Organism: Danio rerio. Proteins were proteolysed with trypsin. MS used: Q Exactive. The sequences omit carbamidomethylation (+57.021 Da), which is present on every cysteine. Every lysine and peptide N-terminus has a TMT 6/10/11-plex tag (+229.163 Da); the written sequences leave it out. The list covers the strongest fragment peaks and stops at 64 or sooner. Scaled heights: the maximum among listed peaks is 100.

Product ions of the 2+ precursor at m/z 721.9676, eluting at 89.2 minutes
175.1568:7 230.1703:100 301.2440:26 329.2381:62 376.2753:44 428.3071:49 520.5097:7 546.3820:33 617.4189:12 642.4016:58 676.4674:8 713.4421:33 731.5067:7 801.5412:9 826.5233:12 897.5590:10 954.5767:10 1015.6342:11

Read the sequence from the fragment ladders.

In neutral form, the 2+ precursor at m/z 721.9676 has a mass of 1441.921 Da.

y ladder (C-terminus first), start = water + proton (19.018):
y1 376.2753: +357.2575 = K(+229.16)
y3 546.3820: +170.1067 = a gap (could be A + V, or G + L/I, in either order)
y4 617.4189: +71.0369 = A
y6 801.5412: +184.1223 = a gap (could be A + L/I, in either order)
y8 1015.6342: +214.0930 = a gap (could be D + V, in either order)
Final y -> MH+: 427.29 = maybe V + V, after taking off the terminal +229.16

b series, reading in from the N-terminus, initial value a proton (1.007):
b1 329.2381: +328.2308 = V with the terminal +229.16
b2 428.3071: +99.0690 = V
b4 642.4016: +214.0945 = a gap (could be D + V, in either order)
b5 713.4421: +71.0405 = A
b6 826.5233: +113.0812 = L/I
b7 897.5590: +71.0357 = A
b8 954.5767: +57.0177 = G
Spacing between the final b ion and MH+ minus water: 470.34 = a gap (could be K(+229.16) + L/I, in either order)

Between the cleavages of b 954.5767 and y 376.2753, by the precursor mass: 113.08 = L/I

Together the steps give VV(214.0945 Da)ALAGLK, with each open stretch written as its mass. L is written for L/I.

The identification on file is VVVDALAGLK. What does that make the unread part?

- VD: calculated 214.095, observed 214.0945
The peptide's calculated mass is 1441.927 Da.

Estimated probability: 99%
Peaks accounted for: cleaved tag at 230.17 | a1 at 301.24 | b1 at 329.24 | y1 at 376.28 | b2 at 428.31 | y3 at 546.38 | y4 at 617.42 | b4 at 642.40 | b5 at 713.44 | y6 at 801.54 | b6 at 826.52 | b7 at 897.56 | b8 at 954.58 | y8 at 1015.63